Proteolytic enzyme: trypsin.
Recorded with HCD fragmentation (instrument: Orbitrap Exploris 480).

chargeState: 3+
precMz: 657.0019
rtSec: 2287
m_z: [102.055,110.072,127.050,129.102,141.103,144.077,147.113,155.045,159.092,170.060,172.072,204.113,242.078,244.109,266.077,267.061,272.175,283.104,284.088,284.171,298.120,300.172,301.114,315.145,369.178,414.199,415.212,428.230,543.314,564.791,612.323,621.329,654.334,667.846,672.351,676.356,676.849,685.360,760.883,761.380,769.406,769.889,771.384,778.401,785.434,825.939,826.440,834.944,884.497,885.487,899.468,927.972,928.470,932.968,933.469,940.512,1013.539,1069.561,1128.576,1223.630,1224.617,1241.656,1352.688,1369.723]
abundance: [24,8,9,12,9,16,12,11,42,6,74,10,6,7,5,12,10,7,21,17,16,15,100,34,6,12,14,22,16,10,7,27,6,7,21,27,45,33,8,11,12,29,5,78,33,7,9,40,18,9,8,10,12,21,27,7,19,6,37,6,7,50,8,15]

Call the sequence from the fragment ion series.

From precursor m/z 657.0019 and charge 3+, the neutral mass comes to 1967.984 Da.

Start at 19.018 (water plus a proton) and follow the y series from the C-terminus:
y1 147.113: +128.095 = K
y2 284.171: +137.058 = H
y3 415.212: +131.041 = M
y4 543.314: +128.102 = K
y5 672.351: +129.037 = E
y6 785.434: +113.083 = L/I
y7 884.497: +99.063 = V
y8 1013.539: +129.042 = E
y9 1128.576: +115.037 = D
y10 1241.656: +113.080 = L/I
y11 1369.723: +128.067 = Q
Interval from the last y ion to the full peptide (MH+): 599.27 = unidentified residues

Start at 1.007 (a proton) and follow the b series from the N-terminus:
b2 172.072: +171.065 = possibly G + N (order not shown)
b3 301.114: +129.042 = E
b4 414.199: +113.085 = L/I

Joining the ladders at b 414.199 and y 1369.723: 186.08 = W

Result: [171.065 Da]ELWQLDEVLEKMHK, incomplete where a mass is shown. Read L as L or I.

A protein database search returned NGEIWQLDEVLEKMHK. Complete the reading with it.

171.065 = NG (calculated 171.064)
Peptide mass: 1967.977 Da (calculated).

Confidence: very high
Peak assignments:
y1 147.113
y2 284.171
y3 415.212
y4 543.314
y5 672.351
y6 785.434
y7 884.497
y8 1013.539
y9 1128.576
y9++ 564.791
y10 1241.656
y10++ 621.329
y11 1369.723
y11++ 685.360
y12++ 778.401
y13++ 834.944
y14++ 899.468
y15++ 927.972
b2 172.072
b3 301.114
b4 414.199
y1-H2O 129.102
y5-H2O 654.334
y10-NH3 1224.617
y10-H2O++ 612.323
y11-NH3 1352.688
y11-H2O++ 676.356
y11-NH3++ 676.849
y12-NH3++ 769.889
y13-H2O++ 825.939
y13-NH3++ 826.440
b2-NH3 155.045
b3-H2O 283.104
b3-NH3 284.088
a2 144.077
int. IW-CO 272.175
int. IW 300.172
int. WQ 315.145
int. IWQ 428.230
imm(E) 102.055
imm(H) 110.072
imm(W) 159.092
y15++ M+1 928.470